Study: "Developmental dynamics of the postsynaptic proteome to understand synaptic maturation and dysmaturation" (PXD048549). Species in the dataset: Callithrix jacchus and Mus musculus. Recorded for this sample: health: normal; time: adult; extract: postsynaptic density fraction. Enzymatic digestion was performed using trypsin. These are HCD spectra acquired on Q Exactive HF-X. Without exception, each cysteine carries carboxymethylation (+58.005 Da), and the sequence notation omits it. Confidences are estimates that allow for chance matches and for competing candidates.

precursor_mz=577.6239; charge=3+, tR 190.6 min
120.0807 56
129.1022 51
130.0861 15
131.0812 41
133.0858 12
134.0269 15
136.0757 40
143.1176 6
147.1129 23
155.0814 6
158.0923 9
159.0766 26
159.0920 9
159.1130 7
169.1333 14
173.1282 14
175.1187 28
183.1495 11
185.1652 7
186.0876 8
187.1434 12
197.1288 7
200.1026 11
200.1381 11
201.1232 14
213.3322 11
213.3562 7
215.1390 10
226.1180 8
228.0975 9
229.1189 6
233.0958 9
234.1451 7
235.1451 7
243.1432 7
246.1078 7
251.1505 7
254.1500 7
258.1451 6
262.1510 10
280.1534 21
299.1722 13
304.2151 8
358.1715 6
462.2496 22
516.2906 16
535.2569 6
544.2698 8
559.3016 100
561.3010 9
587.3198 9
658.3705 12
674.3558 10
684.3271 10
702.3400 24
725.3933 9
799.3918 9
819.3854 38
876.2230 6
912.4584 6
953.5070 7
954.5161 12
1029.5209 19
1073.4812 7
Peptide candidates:
1) SASVNKDPICVPGVMR: 99%
PTMs: only the fixed ones; Chemical formula: C72H123N21O24S2; Precursor error: +0.4 ppm; Bonds covered: 10 of 15; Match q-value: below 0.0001; From protein: LIM domain 7 (LMO7, A0A5F4WI15); Position in protein: 1547-1562; Species: Callithrix jacchus; Stretches of unproven order: S1-A2, V4-K6, G13-M15
Peak labels: 131.0812: a2, 155.0814: int PG, 158.0923: y1-NH3, 159.0766: b2, 169.1333: int VP-CO, 175.1187: y1, 197.1288: int VP, 228.0975: b3-H2O, 243.1432: int NK, 246.1078: b3, 254.1500: int VPG, 258.1451: int ASV, 280.1534: y5 2+, 358.1715: int NKD, 462.2496: y4, 559.3016: y5, 587.3198: b6, 658.3705: y6, 684.3271: b7-H2O, 702.3400: b7, 799.3918: b8, 819.3854: y7, 1029.5209: y9, 1073.4812: b10